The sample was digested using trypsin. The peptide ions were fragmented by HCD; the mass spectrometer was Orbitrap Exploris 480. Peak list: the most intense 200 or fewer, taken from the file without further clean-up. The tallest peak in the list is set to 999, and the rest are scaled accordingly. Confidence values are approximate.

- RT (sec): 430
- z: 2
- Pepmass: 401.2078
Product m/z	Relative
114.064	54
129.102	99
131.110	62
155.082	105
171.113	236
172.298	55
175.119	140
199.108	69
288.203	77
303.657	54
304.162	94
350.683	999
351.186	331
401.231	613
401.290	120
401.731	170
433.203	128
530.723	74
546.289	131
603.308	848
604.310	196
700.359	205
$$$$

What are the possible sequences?
TPGLEER [0.99]

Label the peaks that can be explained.
155.082  internal PG
171.113  a2
175.119  y1
199.108  b2
304.162  y2
350.683  y6++
351.186  y6++ 13C
433.203  y3
546.289  y4
603.308  y5
604.310  y5 13C
700.359  y6

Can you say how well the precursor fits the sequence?
Taking 401.2087 as the calculated m/z, the error equals -2.2 ppm.